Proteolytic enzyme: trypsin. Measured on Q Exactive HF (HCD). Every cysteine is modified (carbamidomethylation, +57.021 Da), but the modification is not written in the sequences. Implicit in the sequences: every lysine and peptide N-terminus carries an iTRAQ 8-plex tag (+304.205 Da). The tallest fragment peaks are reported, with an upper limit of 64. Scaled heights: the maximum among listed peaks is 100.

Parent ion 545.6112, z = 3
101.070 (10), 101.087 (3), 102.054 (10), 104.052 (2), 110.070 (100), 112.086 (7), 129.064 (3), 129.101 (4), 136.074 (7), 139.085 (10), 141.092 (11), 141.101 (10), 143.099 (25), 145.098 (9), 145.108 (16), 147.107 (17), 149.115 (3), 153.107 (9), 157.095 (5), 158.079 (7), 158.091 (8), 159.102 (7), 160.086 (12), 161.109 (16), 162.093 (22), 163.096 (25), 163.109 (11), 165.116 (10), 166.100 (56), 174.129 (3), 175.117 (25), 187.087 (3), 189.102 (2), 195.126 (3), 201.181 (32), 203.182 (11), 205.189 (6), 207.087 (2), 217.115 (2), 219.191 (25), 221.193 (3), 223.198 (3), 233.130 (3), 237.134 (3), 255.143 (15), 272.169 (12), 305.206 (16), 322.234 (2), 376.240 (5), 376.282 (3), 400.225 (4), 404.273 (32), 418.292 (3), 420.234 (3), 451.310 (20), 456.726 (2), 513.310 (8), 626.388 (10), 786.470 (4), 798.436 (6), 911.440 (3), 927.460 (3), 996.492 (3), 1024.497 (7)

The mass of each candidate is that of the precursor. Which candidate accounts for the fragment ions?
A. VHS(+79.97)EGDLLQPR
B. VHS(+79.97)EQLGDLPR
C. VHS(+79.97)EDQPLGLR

Best fit: A

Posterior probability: 99%
Fragment assignments: 101.070 (immonium Q); 102.054 (immonium E); 110.070 (immonium H); 112.086 (immonium R-17); 158.091 (y1-17); 175.117 (y1); 255.143 (y2-17); 272.169 (y2); 305.206 (intact tag); 376.282 (a1); 400.225 (y3); 404.273 (b1); 513.310 (y4); 626.388 (y5); 798.436 (y7); 911.440 (b6-98); 927.460 (y8); 996.492 (y9-98)